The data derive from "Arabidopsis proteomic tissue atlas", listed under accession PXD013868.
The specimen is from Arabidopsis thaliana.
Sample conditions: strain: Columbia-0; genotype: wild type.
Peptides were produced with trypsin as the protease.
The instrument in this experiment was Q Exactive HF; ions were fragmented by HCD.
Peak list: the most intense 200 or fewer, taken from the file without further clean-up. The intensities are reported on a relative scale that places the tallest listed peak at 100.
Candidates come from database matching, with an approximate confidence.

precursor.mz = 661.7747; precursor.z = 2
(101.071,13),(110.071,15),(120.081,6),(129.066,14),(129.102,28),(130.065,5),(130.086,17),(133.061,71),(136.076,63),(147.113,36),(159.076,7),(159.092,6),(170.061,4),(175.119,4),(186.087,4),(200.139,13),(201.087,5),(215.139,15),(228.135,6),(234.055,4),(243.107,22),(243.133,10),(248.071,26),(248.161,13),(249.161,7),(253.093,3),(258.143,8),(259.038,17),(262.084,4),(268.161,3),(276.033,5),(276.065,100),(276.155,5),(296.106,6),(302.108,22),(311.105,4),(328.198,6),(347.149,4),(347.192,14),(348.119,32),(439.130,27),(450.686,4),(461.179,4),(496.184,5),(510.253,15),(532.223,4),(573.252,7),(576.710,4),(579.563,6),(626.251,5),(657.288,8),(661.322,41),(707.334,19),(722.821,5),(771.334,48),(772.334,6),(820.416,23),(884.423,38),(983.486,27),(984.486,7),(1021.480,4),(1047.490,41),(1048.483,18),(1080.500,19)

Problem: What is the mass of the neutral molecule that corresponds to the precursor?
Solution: It is 1321.535 Da, since (m/z − 1.00728) × 2 gives that value.

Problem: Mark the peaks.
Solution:
| m/z | ion |
|---|---|
| 147.113 | y1 +K |
| 276.155 | y2 +E |
| 347.192 | y3 +A |
| 510.253 | y4 +Y |
| 657.288 | y5 +M[Oxidation] |
| 771.334 | y6 +N |
| 884.423 | y7 +L |
| 1047.490 | y8 +Y |
| 276.065 | b2 +DC[Carbamidomethyl] |
| 439.130 | b3 +Y |
| 129.102 | y1-H2O |
| 130.086 | y1-NH3 |
| 258.143 | y2-H2O |
| 707.334 | y6-CH4SO |
| 820.416 | y7-CH4SO |
| 983.486 | y8-CH4SO |
| 248.071 | a2 |
| 200.139 | int. LN-CO |
| 201.087 | int. AE |
| 228.135 | int. LN |
| 262.084 | int. NM[Oxidation] |
| 311.105 | int. M[Oxidation]Y |
| 496.184 | int. NM[Oxidation]YA |
| 136.076 | Y immonium |
| 772.334 | y6 isotope |
| 984.486 | y8-CH4SO isotope |

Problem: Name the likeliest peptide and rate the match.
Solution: {"DC[Carbamidomethyl]YLNM[Oxidation]YAEK": 0.99}

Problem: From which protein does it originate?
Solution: (thale cress) hypothetical protein (At5g58020, A0A654GCH3), residues 97 to 106; it is shared, with other genes numbering 2.